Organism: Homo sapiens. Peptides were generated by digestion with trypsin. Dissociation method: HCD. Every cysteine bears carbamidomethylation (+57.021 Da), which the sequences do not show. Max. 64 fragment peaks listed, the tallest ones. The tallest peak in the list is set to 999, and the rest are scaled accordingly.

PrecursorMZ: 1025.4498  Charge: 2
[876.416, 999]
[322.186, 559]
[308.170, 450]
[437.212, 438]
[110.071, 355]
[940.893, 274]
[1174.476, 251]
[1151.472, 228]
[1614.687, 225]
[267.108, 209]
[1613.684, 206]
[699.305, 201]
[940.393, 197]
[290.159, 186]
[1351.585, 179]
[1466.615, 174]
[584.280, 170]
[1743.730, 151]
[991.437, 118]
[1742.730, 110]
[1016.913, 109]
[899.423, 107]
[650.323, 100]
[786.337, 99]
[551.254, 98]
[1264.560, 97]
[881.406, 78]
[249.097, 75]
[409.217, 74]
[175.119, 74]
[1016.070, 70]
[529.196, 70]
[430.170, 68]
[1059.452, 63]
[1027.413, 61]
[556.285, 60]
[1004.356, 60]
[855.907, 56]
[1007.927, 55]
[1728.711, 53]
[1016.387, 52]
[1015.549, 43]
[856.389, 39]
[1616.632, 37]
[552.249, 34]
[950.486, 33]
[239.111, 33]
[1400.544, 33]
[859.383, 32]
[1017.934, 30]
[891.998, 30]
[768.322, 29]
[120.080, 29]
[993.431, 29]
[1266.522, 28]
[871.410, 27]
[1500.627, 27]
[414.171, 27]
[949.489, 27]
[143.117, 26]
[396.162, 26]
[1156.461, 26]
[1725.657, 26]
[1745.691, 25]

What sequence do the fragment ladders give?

The 2+ precursor at m/z 1025.4498 corresponds to a neutral mass of 2048.885 Da.

y series, read from the C-terminus, starting from water plus a proton (19.018):
y1 175.119: +156.101 = R
y2 322.186: +147.067 = F
y4 551.254: +229.068 = possibly D + N
y5 650.323: +99.069 = V
y7 876.416: +226.093 = possibly E + P
y8 991.437: +115.021 = D
y9 1151.472: +160.035 = C(+57.02)
y10 1264.560: +113.088 = L/I
y11 1351.585: +87.025 = S
y12 1466.615: +115.030 = D
y14 1742.730: +276.115 = possibly E + F
Between the last y ion and the whole peptide (MH+): 307.16 = an unassigned stretch

b series, reading in from the N-terminus, initial value a proton (1.007):
b 308.170: +307.163 = an unassigned stretch
b 437.212: +129.042 = E
b 584.280: +147.068 = F
b 699.305: +115.025 = D
b 786.337: +87.032 = S
b 899.423: +113.086 = L/I
b 1059.452: +160.029 = C(+57.02)
b 1174.476: +115.024 = D
b 1613.684: +439.208 = an unassigned stretch
b 1728.711: +115.027 = D
From the last b ion to the whole peptide (MH+, less water): 303.17 = possibly F + R

Across the two ladders, b 1613.684 to the complement of y 551.254: 114.04 = N

Putting the steps together: [307.163 Da]EFDSLCD[226.093 Da]VNDFR. This is not a full sequence. Each L may be isoleucine.

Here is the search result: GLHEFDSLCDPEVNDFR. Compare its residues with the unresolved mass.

307.163 Da is GLH, whose residues add up to 307.164.
226.093 Da is PE, whose residues add up to 226.095.
Peptide mass: 2048.890 Da (calculated).

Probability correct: 99%
Fragment matches:
| m/z | ion |
|---|---|
| 110.071 | H immonium |
| 120.080 | F immonium |
| 143.117 | a2 |
| 175.119 | y1 |
| 239.111 | HE-CO internal |
| 249.097 | HE-H2O internal |
| 267.108 | HE internal |
| 290.159 | b3-H2O |
| 308.170 | b3 |
| 322.186 | y2 |
| 409.217 | a4 |
| 437.212 | b4 |
| 551.254 | y4 |
| 556.285 | a5 |
| 584.280 | b5 |
| 650.323 | y5 |
| 699.305 | b6 |
| 768.322 | b7-H2O |
| 786.337 | b7 |
| 859.383 | y7-NH3 |
| 876.416 | y7 |
| 881.406 | b8-H2O |
| 899.423 | b8 |
| 940.393 | y15(2+) |
| 940.893 | y15(2+) iso1 |
| 991.437 | y8 |
| 1059.452 | b9 |
| 1151.472 | y9 |
| 1156.461 | b10-H2O |
| 1174.476 | b10 |
| 1264.560 | y10 |
| 1351.585 | y11 |
| 1466.615 | y12 |
| 1613.684 | b14 |
| 1614.687 | b14 iso1 |
| 1728.711 | b15 |
| 1742.730 | y14 |
| 1743.730 | y14 iso1 |